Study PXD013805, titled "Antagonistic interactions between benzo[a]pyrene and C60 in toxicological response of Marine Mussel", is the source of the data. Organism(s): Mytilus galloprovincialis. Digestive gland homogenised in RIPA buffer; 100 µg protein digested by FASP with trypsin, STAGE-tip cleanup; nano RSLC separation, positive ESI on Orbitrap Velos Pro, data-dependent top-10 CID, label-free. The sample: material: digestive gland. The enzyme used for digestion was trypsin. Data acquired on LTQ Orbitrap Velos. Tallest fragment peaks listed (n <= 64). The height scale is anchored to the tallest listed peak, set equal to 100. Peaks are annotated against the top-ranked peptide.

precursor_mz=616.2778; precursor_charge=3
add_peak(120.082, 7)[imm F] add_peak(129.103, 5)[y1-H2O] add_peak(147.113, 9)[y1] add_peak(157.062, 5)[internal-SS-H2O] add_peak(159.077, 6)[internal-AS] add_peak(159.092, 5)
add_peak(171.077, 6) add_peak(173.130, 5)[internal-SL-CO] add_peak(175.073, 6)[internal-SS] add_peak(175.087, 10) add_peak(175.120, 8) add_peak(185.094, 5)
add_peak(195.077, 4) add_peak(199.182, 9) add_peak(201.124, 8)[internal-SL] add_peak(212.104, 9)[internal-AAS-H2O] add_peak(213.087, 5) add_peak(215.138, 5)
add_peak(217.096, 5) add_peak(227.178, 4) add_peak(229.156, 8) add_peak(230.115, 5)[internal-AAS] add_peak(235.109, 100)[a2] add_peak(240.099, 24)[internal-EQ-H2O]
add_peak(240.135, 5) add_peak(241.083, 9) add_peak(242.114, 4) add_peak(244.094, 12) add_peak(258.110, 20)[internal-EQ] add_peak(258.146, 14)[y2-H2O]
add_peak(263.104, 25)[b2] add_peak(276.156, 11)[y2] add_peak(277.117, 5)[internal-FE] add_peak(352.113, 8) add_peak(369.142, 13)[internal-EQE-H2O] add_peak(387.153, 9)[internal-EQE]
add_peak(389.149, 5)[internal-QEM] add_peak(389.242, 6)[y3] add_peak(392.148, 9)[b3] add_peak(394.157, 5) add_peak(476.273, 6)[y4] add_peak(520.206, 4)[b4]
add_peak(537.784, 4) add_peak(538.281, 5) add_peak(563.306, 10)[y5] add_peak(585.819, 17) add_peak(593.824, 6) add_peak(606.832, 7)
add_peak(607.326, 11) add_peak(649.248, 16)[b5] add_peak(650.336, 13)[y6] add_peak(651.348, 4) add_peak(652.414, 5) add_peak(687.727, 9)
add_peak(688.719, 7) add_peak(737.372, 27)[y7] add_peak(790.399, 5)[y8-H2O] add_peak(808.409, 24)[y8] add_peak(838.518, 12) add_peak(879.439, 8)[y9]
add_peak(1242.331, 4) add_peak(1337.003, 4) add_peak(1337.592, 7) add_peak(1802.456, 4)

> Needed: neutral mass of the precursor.
M = (m/z − 1.00728) × 3 = 1845.812 Da.

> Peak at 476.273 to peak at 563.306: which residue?
The residue matching the gap of 87.033 is serine (S), residue mass 87.032.

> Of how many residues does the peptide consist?
It contains 17 residues.

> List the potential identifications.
{"DFEQEMSTAASSSSLEK": "99%"}

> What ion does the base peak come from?
m/z 235.109 is identified as a2, representing the first 2 residues (DF), charge 1+, minus CO.

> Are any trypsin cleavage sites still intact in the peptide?
No, none.

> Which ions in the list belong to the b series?
b2, b3, b4 and b5.

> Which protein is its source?
Actin (MGAL_10B092169A, A0A8B6GYR0), residues 223 to 239 (shared; other genes: 10).